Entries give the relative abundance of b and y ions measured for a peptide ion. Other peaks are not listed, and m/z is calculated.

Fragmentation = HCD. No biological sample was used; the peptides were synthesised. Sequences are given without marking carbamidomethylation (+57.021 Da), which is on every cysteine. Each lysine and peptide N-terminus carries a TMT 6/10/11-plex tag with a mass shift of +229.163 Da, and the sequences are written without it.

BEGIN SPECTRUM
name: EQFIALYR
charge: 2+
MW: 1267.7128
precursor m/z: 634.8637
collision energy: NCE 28
# Peak m/z | Intensity | Ion
175.12 | 100 | y1
338.18 | 10 | y2
359.21 | 51 | b1
451.27 | 6 | y3
487.27 | 23 | b2
522.30 | 13 | y4
747.42 | 33 | b4
782.46 | 13 | y6
818.46 | 74 | b5
910.51 | 35 | y7
931.55 | 68 | b6
1094.61 | 31 | b7
END SPECTRUM

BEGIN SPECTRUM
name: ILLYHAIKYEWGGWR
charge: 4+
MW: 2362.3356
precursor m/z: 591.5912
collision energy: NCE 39
# Peak m/z | Intensity | Ion
175.12 | 16 | y1
343.25 | 25 | b1
361.20 | 2 | y2
418.22 | 2 | y3
435.28 | 47 | b5++
456.34 | 59 | b2
470.79 | 27 | b6++
470.98 | 16 | b8+++
475.24 | 14 | y4
525.33 | 3 | b9+++
527.34 | 4 | b7++
544.63 | 15 | y11+++
568.35 | 8 | b10+++
569.42 | 100 | b3
649.38 | 2 | b12+++
655.85 | 41 | y8++
661.32 | 25 | y5
705.97 | 1 | b8++
712.39 | 59 | y9++
732.49 | 86 | b4
747.91 | 98 | y10++
790.36 | 7 | y6
816.44 | 17 | y11++
852.02 | 1 | b10++
869.54 | 2 | b5
897.97 | 5 | y12++
953.43 | 10 | y7
END SPECTRUM

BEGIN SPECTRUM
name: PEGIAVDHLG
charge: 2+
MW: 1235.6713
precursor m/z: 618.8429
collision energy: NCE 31
# Peak m/z | Intensity | Ion
189.12 | 11 | y2
326.18 | 44 | y3
441.21 | 17 | y4
456.27 | 11 | b2
524.78 | 100 | b8++
581.33 | 17 | b9++
626.37 | 17 | b4
697.41 | 22 | b5
796.48 | 22 | b6
911.50 | 78 | b7
END SPECTRUM

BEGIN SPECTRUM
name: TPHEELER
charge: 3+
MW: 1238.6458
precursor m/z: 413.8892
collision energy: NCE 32
# Peak m/z | Intensity | Ion
175.12 | 35 | y1
283.17 | 51 | b3++
304.16 | 14 | y2
331.22 | 100 | b1
347.69 | 30 | b4++
406.70 | 16 | y6++
412.21 | 30 | b5++
417.25 | 31 | y3
428.27 | 10 | b2
455.22 | 9 | y7++
533.27 | 7 | b7++
546.29 | 54 | y4
565.33 | 16 | b3
675.33 | 96 | y5
812.39 | 10 | y6
END SPECTRUM

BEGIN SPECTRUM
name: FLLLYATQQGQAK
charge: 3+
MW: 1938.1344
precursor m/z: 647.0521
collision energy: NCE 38
# Peak m/z | Intensity | Ion
376.28 | 56 | y1
377.24 | 7 | b1
447.31 | 49 | y2
490.32 | 24 | b2
575.37 | 14 | y3
603.41 | 60 | b3
632.39 | 59 | y4
716.49 | 100 | b4
760.45 | 20 | y5
879.55 | 35 | b5
888.51 | 3 | y6
950.59 | 18 | b6
989.56 | 2 | y7
1051.64 | 5 | b7
END SPECTRUM

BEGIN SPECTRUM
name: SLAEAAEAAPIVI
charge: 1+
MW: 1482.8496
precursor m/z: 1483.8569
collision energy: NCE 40
# Peak m/z | Intensity | Ion
231.17 | 3 | y2
317.20 | 53 | b1
430.29 | 52 | b2
501.32 | 58 | b3
630.37 | 100 | b4
701.40 | 72 | b5
772.44 | 46 | b6
901.48 | 51 | b7
972.52 | 14 | b8
END SPECTRUM

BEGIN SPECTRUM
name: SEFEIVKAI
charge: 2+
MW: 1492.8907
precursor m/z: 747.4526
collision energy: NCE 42
# Peak m/z | Intensity | Ion
317.20 | 27 | b1
446.24 | 49 | b2
560.40 | 31 | y3
593.31 | 24 | b3
646.39 | 21 | b7++
659.47 | 22 | y4
681.91 | 5 | b8++
722.36 | 100 | b4
772.55 | 9 | y5
835.44 | 47 | b5
901.59 | 5 | y6
934.51 | 22 | b6
1048.66 | 4 | y7
1177.70 | 3 | y8
END SPECTRUM

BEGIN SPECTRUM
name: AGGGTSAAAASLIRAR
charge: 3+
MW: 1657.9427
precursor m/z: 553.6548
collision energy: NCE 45
# Peak m/z | Intensity | Ion
175.12 | 69 | y1
201.63 | 1 | y3++
246.16 | 24 | y2
258.17 | 3 | y4++
301.21 | 20 | b1
314.72 | 4 | y5++
358.23 | 19 | b2
393.75 | 7 | y7++
402.26 | 5 | y3
415.25 | 30 | b3
429.27 | 8 | y8++
464.79 | 6 | y9++
472.27 | 54 | b4
500.31 | 4 | y10++
515.34 | 7 | y4
543.82 | 5 | y11++
573.32 | 57 | b5
622.86 | 2 | y13++
628.43 | 6 | y5
651.37 | 3 | y14++
660.35 | 100 | b6
679.88 | 10 | y15++
707.40 | 3 | b14++
715.46 | 14 | y6
731.39 | 73 | b7
742.92 | 4 | b15++
786.49 | 15 | y7
802.43 | 31 | b8
857.53 | 14 | y8
873.46 | 12 | b9
928.57 | 11 | y9
944.50 | 4 | b10
999.61 | 5 | y10
1031.53 | 4 | b11
1086.64 | 5 | y11
1187.69 | 2 | y12
1257.70 | 1 | b13
1301.73 | 1 | y14
1358.75 | 1 | y15
END SPECTRUM

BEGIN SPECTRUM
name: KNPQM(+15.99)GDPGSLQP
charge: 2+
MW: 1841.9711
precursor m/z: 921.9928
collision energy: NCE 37
# Peak m/z | Intensity | Ion
116.07 | 8 | y1
244.13 | 4 | y2
565.82 | 4 | b6++
587.43 | 31 | b1
598.32 | 8 | y6
623.34 | 100 | b7++
671.86 | 2 | b8++
700.37 | 10 | b9++
701.47 | 43 | b2
743.89 | 22 | b10++
798.52 | 2 | b3
800.43 | 6 | b11++
864.46 | 4 | b12++
926.58 | 12 | b4
1073.62 | 2 | b5
1245.67 | 14 | b7
END SPECTRUM

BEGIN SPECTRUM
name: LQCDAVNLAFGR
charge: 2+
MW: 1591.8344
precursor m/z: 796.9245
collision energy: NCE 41
# Peak m/z | Intensity | Ion
175.12 | 46 | y1
232.14 | 13 | y2
343.25 | 87 | b1
379.21 | 23 | y3
450.25 | 25 | y4
471.31 | 35 | b2
563.33 | 15 | y5
631.34 | 10 | b3
677.37 | 18 | y6
746.37 | 96 | b4
776.44 | 12 | y7
817.41 | 100 | b5
847.48 | 100 | y8
916.48 | 43 | b6
962.51 | 15 | y9
1030.52 | 67 | b7
1122.54 | 23 | y10
1143.60 | 8 | b8
1250.59 | 21 | y11
END SPECTRUM